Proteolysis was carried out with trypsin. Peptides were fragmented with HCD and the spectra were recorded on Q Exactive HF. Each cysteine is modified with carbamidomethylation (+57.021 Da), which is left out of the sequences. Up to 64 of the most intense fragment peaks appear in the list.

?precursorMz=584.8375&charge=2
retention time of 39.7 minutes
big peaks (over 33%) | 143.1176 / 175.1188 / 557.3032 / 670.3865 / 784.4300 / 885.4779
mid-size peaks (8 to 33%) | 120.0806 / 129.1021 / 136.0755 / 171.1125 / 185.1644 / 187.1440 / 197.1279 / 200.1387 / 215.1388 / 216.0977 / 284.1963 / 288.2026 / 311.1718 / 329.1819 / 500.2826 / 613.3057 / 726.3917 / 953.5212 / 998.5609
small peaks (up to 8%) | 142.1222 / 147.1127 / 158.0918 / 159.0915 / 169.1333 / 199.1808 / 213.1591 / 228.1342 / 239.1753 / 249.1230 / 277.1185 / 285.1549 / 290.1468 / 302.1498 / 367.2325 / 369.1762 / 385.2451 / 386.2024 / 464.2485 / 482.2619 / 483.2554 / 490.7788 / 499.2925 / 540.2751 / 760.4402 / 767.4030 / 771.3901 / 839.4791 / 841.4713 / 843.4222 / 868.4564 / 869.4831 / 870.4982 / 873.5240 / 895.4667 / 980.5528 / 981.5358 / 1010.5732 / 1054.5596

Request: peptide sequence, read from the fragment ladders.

The precursor at m/z 584.8375 with charge 2+ has a neutral mass of 1167.660 Da.

y ions in order from the C-terminus, measured from water plus a proton (19.018):
y1 175.1188: +156.1010 = R
y2 290.1468: +115.0280 = D
y4 500.2826: +210.1358 = a gap (could be L/I + P, in either order)
y5 557.3032: +57.0206 = G
y6 670.3865: +113.0833 = L/I
y7 784.4300: +114.0435 = N
y8 885.4779: +101.0479 = T
y9 998.5609: +113.0830 = L/I
What remains between the final y ion and the whole peptide (MH+)? 170.11 = a gap (could be A + V, or G + L/I, in either order)

For the b series, read from the N-terminus and start from a proton (1.007):
b2 171.1125: +170.1052 = a gap (could be A + V, or G + L/I, in either order)
b3 284.1963: +113.0838 = L/I
b4 385.2451: +101.0488 = T

From these steps alone: <gap 170.1052>LTNLG<gap 210.1358>DR. Mass does not tell L from I, so L stands for either.

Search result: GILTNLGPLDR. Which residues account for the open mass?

170.1052: GI, 170.106 by calculation
210.1358: PL, 210.137 by calculation
Total: 1167.661 Da calculated, 1167.660 Da from the precursor.

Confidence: 0.99
Assigned peaks: y1 175.1188, y2 290.1468, y4 500.2826, y5 557.3032, y6 670.3865, y7 784.4300, y8 885.4779, y9 998.5609, b2 171.1125, b3 284.1963, b4 385.2451, y1-17 158.0918, y3-17 386.2024, y4-17 483.2554, y5-17 540.2751, y7-17 767.4030, y8-17 868.4564, y9-18 980.5528, y9-17 981.5358, y9-18^2 490.7788, b4-18 367.2325, b5-17 482.2619, a2 143.1176, int(LT-28) 187.1440, int(LT-18) 197.1279, int(NL-28) 200.1387, int(LT) 215.1388, int(TN) 216.0977, int(NL) 228.1342, int(NLG) 285.1549, int(LTN-18) 311.1718, int(LTN) 329.1819